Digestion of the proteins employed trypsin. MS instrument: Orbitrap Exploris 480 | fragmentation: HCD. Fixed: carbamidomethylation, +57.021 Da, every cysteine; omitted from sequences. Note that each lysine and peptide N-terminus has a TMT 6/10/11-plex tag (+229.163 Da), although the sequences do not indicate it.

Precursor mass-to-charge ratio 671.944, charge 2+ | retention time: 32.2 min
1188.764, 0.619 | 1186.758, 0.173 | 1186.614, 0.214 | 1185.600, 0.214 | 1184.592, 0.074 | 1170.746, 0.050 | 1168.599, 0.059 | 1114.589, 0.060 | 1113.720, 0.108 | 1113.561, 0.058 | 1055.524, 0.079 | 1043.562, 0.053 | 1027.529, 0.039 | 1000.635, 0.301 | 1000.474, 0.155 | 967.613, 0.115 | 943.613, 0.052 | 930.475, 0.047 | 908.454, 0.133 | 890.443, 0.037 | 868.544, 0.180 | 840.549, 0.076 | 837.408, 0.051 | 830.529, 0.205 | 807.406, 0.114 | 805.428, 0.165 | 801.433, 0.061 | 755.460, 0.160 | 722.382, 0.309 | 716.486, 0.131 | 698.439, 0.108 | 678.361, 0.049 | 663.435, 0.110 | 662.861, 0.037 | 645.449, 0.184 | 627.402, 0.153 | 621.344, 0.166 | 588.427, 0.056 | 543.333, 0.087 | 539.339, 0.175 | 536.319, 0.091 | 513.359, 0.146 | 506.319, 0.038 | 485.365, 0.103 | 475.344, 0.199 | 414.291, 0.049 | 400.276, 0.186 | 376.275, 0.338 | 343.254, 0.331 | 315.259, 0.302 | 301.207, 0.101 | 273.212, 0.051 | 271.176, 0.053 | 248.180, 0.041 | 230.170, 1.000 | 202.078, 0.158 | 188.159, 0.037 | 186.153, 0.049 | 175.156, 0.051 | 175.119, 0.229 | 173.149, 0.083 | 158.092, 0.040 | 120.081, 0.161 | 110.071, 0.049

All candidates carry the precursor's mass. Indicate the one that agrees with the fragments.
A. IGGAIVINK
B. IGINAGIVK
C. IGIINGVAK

Result: B, IGINAGIVK.

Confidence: 99%
Peak identities:
230.17 intact tag
376.28 y1
343.25 b1
315.26 a1
1000.64 y8
830.53 y6
475.34 y2
400.28 b2
645.45 y4
868.54 b7
755.46 b6
627.40 b4
513.36 b3
716.49 y5
967.61 b8
663.44 parent-NH3^2+
698.44 b5
485.37 a3
840.55 a7
588.43 y3
943.61 y7